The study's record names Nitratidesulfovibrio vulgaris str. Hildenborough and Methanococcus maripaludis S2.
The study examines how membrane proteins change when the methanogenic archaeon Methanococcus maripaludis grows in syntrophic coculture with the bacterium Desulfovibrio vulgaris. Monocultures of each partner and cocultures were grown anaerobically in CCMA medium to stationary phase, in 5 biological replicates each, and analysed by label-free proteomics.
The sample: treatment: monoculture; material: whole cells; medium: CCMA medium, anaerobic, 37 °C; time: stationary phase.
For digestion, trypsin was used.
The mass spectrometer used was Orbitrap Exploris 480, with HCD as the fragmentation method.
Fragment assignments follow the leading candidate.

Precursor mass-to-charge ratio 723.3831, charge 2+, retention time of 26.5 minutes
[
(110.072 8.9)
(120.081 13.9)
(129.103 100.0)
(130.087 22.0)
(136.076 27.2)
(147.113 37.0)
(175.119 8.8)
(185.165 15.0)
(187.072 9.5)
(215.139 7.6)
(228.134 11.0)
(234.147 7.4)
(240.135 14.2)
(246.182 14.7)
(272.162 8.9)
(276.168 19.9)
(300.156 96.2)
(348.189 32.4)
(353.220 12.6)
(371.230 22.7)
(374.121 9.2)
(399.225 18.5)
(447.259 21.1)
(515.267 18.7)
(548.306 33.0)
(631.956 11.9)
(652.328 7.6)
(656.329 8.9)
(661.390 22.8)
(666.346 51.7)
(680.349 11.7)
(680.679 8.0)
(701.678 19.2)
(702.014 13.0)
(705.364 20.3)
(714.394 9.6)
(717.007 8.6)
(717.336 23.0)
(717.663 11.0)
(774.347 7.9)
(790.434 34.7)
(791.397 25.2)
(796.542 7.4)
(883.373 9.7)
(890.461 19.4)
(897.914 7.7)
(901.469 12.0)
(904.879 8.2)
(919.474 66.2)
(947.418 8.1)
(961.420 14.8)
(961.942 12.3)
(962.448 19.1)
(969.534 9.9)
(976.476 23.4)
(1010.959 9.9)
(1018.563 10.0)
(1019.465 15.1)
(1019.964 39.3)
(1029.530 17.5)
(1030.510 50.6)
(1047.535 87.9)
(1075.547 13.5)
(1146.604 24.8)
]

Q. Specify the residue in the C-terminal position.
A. Lysine (K).

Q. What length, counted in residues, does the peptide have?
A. Number of residues: 13.

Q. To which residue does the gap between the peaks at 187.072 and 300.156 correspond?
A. The gap comes to 113.084. The residue that fits is leucine or isoleucine (L/I), residue mass 113.084.

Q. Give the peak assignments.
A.
147.11  y1
234.15  y2
348.19  y3
447.26  y4
548.31  y5
661.39  y6
790.43  y7
919.47  y8
1047.54  y9
1146.60  y10
187.07  b2
300.16  b3
399.23  b4
656.33  b6
129.10  y1-H2O
130.09  y1-NH3
901.47  y8-H2O
1029.53  y9-H2O
1030.51  y9-NH3
515.27  y9-H2O++
272.16  a3
371.23  a4
215.14  int(LT)
228.13  int(VQ)

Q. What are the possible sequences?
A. ADLVQEELTVNSK (very high)

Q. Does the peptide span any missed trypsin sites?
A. None present.

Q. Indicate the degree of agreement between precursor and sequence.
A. The theoretical m/z is 723.3777, which gives an error of +7.4 ppm.

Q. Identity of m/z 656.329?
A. What appears at m/z 656.329 is b6, namely the first 6 residues (ADLVQE), charge 1+.